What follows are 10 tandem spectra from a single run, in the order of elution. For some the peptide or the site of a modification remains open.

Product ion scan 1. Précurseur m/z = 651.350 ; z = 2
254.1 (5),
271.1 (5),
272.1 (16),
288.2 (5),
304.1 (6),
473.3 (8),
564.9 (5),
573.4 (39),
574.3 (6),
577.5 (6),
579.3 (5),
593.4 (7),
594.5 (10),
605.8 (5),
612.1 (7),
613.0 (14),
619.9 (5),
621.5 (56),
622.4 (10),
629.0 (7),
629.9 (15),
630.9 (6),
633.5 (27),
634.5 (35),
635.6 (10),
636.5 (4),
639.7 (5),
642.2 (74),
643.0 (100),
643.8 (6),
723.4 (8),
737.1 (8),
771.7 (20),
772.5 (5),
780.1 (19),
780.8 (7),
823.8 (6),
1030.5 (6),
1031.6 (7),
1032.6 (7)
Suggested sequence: NRPLLEVGEPR + a sodium ion in place of a proton (+21.982 Da) (site open) (prob. 35%)
Matched peaks: 272.1 is y2; 579.3 is y5; 1031.6 is y9; 271.1 is b2; 723.4 is b6; 1030.5 is b9; 577.5 is b5-NH3; 594.5 is b5 or y10^2+; 642.2 is p-H2O^2+

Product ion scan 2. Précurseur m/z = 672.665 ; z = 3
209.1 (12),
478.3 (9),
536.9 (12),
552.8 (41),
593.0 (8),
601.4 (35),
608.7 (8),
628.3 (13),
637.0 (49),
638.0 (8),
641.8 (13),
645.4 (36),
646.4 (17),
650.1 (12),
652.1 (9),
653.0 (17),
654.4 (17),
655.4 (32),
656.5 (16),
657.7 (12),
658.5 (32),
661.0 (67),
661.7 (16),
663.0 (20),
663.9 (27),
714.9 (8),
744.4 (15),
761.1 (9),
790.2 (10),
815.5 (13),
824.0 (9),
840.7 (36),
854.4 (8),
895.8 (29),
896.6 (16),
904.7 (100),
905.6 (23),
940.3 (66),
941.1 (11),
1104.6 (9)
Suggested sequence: unknown

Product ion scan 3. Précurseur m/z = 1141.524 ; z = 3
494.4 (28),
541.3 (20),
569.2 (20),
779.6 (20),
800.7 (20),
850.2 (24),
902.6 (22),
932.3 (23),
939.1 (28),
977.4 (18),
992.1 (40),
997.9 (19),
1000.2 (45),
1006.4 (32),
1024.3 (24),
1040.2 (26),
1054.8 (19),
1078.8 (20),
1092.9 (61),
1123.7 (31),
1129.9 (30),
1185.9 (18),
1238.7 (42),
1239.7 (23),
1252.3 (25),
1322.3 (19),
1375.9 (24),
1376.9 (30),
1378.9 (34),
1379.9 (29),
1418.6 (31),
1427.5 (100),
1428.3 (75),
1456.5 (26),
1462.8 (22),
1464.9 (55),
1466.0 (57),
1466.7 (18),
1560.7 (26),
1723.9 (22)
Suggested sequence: AMNDHPHVQ[+0.9840]TSMLHVYANHGEGSEGLDSFLK (prob. 35%); alternatively AMN[+0.9840]DHPHVQTSMLHVYANHGEGSEGLDSFLK (prob. 15%); alternatively AMNDHPHVQTSMLHVYANHGEGSEGLDSFLK as its M+1 isotope (prob. 5%)
Matched peaks, assuming the first: 494.4 is y4; 779.6 is y7; 1238.7 is y12; 1375.9 is y13; 1560.7 is y15; 1723.9 is y16; 1378.9 is y25^2+; 1427.5 is y26^2+; 997.9 is y27^3+; 569.2 is b5; 902.6 is b8; 932.3 is b16^2+; 1024.3 is b18^2+; 1185.9 is b21^2+; 939.1 is b26^3+; 1464.9 is b27^2+; 1006.4 is b28^3+; 1252.3 is y23-H2O^2+; 541.3 is a5; 977.4 is b27^3+ or y9-H2O; 1092.9 is b19^2+ or b30^3+; 1239.7 is y12 isotope

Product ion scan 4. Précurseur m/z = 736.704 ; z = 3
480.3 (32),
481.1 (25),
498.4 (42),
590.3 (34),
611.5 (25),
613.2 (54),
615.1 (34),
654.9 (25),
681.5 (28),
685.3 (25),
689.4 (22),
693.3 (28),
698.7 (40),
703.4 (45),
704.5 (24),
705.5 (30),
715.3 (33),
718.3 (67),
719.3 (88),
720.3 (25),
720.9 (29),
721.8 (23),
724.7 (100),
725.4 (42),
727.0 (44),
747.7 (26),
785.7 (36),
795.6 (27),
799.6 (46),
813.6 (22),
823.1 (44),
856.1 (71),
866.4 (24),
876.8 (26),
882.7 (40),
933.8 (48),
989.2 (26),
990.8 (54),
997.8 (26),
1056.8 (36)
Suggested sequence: ITQIDGTDVEDTSAIIPLIR plus a calcium ion in place of two protons (+37.947 Da), site not determined (prob. 40%)
Matched peaks: 498.4 is y4; 611.5 is y5; 724.7 is y6; 795.6 is y7; 882.7 is y8; 933.8 is y17^2+; 997.8 is y18^2+; 613.2 is b11^2+; 799.6 is b15^2+; 856.1 is b16^2+; 654.9 is b12-H2O^2+ or y12-H2O^2+

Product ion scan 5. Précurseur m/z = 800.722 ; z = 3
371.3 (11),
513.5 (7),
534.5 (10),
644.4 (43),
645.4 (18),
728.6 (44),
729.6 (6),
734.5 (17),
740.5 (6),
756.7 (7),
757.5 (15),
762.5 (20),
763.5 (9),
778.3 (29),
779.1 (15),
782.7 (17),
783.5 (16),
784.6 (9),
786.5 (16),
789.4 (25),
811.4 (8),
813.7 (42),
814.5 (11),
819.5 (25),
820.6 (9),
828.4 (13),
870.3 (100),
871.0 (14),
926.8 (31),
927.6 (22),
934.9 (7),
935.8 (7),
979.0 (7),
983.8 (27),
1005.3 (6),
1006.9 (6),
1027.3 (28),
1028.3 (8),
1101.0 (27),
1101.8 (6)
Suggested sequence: EAFSNIIAVDLEQEGPMYPVR, carrying a sodium ion in place of a proton (+21.982 Da) at an undetermined site (prob. 90%)
Matched peaks: 371.3 is y3; 534.5 is y4; 762.5 is y6; 819.5 is y7; 728.6 is y12^2+; 778.3 is y13^2+; 813.7 is y14^2+; 870.3 is y15^2+; 926.8 is y16^2+; 983.8 is y17^2+; 1027.3 is y18^2+; 1101.0 is y19^2+; 644.4 is b6-H2O; 757.5 is b7-H2O; 828.4 is b8-H2O; 927.6 is b9-H2O; 782.7 is b14-H2O^2+; 763.5 is y6 isotope; 820.6 is y7 isotope

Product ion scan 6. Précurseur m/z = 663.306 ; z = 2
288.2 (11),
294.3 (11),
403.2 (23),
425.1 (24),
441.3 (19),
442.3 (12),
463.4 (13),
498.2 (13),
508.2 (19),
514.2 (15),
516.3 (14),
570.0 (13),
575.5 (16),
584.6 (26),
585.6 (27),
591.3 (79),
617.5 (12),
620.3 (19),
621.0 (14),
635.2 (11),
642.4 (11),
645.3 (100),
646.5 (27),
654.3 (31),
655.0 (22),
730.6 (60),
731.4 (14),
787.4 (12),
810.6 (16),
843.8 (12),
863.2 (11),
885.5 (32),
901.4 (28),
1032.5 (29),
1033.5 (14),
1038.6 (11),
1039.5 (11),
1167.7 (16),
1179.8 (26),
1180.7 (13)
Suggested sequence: SAEDIFAEFFK + a sodium ion in place of a proton (+21.982 Da) (site open) (prob. 90%)
Matched peaks: 294.3 is y2; 441.3 is y3; 901.4 is y7; 1038.6 is y8; 1167.7 is y9; 584.6 is y9^2+; 288.2 is b3; 425.1 is b4; 885.5 is b8; 1032.5 is b9; 654.3 is p-H2O^2+; 1033.5 is b9 isotope

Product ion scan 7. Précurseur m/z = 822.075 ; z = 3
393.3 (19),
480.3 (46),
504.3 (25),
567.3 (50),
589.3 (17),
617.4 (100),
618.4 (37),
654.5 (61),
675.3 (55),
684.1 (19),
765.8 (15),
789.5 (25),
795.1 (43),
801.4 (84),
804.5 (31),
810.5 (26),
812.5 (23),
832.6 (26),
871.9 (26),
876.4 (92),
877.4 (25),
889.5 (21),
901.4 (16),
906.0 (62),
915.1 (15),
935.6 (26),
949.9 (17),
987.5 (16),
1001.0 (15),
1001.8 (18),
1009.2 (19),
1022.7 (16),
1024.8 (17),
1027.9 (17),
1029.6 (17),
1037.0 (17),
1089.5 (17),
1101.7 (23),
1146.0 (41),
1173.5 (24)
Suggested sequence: VVN[+0.9840]GYADGVPSLYVDLFSSSFAR (prob. 75%)
Matched peaks: 393.3 is y3; 480.3 is y4; 567.3 is y5; 654.5 is y6; 801.4 is y7; 1029.6 is y9; 795.1 is y14^2+; 876.4 is b9; 1173.5 is b12; 832.6 is b16^2+; 906.0 is b17^2+; 949.9 is b18^2+; 1146.0 is b22^2+; 877.4 is b9 isotope

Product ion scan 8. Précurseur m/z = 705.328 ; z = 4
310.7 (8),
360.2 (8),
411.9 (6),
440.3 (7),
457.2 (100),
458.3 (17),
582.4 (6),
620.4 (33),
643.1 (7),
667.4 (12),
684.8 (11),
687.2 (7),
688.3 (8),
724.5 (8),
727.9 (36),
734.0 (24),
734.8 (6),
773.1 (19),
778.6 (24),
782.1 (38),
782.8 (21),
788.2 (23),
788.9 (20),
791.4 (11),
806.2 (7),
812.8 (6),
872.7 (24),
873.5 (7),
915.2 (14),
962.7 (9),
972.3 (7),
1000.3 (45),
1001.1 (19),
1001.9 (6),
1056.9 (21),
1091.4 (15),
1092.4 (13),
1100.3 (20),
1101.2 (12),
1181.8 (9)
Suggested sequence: NMHFWDMIYNVIPELGLSYPGQR plus a potassium ion in place of a proton (+37.956 Da), site not determined (prob. 90%)
Matched peaks: 360.2 is y3; 457.2 is y4; 620.4 is y5; 310.7 is y5^2+; 684.8 is y12^2+; 734.0 is y13^2+; 791.4 is y14^2+; 872.7 is y15^2+; 782.8 is b12^2+; 915.2 is b14^2+; 1000.3 is b16^2+; 1056.9 is b17^2+; 1100.3 is b18^2+; 1181.8 is b19^2+; 440.3 is y4-NH3; 962.7 is b15-H2O^2+ or b7; 458.3 is y4 isotope

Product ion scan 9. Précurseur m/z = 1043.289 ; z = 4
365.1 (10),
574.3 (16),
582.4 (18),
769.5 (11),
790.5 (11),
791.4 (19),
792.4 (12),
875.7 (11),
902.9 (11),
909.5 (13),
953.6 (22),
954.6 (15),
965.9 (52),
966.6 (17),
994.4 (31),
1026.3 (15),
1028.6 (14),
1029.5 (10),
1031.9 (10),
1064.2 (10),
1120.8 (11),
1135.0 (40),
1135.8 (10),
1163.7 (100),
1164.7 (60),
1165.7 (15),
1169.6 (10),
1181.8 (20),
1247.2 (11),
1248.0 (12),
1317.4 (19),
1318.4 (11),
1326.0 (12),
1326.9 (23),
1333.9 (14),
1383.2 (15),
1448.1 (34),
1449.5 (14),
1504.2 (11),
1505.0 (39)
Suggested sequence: IALGEAVDPKDAENLAAMHAELILDTLGIPIYTDSALQR, carrying a sodium ion in place of a proton (+21.982 Da) at an undetermined site (prob. 40%)
Matched peaks: 574.3 is y5; 790.5 is y7; 953.6 is y8; 1163.7 is y10; 1333.9 is y12; 1135.0 is y31^3+; 769.5 is b8; 994.4 is b10; 1448.1 is b28^2+; 965.9 is b28^3+; 1504.2 is b29^2+; 966.6 is a10; 954.6 is y8 isotope; 1164.7 is y10 isotope

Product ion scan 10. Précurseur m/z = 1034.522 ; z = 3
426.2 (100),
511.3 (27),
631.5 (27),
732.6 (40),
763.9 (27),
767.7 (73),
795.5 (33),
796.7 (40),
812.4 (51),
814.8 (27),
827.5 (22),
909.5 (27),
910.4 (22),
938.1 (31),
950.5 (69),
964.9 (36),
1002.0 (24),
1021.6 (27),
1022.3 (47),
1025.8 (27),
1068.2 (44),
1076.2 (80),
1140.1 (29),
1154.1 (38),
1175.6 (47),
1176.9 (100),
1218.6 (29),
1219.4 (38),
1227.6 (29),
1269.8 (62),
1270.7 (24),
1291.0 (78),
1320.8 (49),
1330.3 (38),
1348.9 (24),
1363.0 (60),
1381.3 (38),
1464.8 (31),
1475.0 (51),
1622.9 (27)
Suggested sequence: QAMIPATTFIYAATAAGLDTAILEGFDEAK as its M+1 isotope (prob. 55%); alternatively Q[+0.9840]AMIPATTFIYAATAAGLDTAILEGFDEAK (prob. 5%)
The 1 Da shift has two readings: isotope or deamidation.
Matched peaks, assuming the first: 795.5 is y7; 1021.6 is y9; 511.3 is y9^2+; 1622.9 is b16; 812.4 is b16^2+; 1154.1 is b23^2+; 1218.6 is b24^2+; 426.2 is b4-H2O

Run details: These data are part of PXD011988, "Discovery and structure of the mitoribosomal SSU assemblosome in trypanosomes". The sample was prepared from Trypanosoma brucei brucei TREU927. Experimental condition: strain: TREU927; material: affinity-purified mitoribosomal small subunit assembly intermediate. The digesting enzyme was trypsin. Source instrument: LTQ Orbitrap Elite. Fragment m/z values are accurate only to about 0.5.